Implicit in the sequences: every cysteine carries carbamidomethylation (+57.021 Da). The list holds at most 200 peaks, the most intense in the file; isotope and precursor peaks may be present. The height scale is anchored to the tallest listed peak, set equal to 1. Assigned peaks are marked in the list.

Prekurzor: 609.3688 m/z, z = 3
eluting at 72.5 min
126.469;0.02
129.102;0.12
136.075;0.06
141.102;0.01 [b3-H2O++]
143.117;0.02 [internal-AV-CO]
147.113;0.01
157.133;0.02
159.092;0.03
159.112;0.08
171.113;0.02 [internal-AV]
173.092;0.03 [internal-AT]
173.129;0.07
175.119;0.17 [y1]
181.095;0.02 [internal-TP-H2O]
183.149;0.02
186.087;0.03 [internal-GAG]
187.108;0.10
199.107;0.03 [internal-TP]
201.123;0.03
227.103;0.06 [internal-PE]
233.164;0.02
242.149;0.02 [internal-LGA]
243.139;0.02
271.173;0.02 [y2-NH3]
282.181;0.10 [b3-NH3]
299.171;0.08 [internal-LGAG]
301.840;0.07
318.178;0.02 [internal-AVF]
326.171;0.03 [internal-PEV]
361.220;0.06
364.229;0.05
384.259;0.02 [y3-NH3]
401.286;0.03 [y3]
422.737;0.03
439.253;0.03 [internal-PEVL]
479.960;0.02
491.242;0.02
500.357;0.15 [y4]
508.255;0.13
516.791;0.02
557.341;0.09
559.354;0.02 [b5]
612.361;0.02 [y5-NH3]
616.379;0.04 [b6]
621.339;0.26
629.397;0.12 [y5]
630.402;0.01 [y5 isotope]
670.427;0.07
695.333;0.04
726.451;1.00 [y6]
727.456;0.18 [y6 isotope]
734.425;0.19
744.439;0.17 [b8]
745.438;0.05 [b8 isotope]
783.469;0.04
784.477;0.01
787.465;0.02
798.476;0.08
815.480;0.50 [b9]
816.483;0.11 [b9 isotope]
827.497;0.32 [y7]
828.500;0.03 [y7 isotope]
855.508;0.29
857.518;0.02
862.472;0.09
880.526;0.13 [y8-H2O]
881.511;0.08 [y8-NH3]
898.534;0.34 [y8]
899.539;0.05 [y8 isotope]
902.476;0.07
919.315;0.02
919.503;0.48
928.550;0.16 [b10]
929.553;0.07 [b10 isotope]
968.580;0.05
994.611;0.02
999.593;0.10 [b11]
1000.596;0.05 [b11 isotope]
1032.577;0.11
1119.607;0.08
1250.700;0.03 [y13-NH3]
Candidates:
- KAVFLGAGALATPEVLLR (prob. 0.99)
Monoisotopic mass: 1825.0826 Da; Bonds covered: 11 of 17; Protein: Cholesterol oxidase (SMACR_07547, A0A8S8ZZV0); Species: Sordaria macrospora

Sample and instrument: Taxon: Sordaria macrospora. Conditions of this sample: strain: R19027 (wild type); genotype: wild type; genome: PRJNA391581; material: mycelium; time: 7 days; medium: BMM liquid medium; method: trypsin digestion, pH 8. Proteins were digested with trypsin.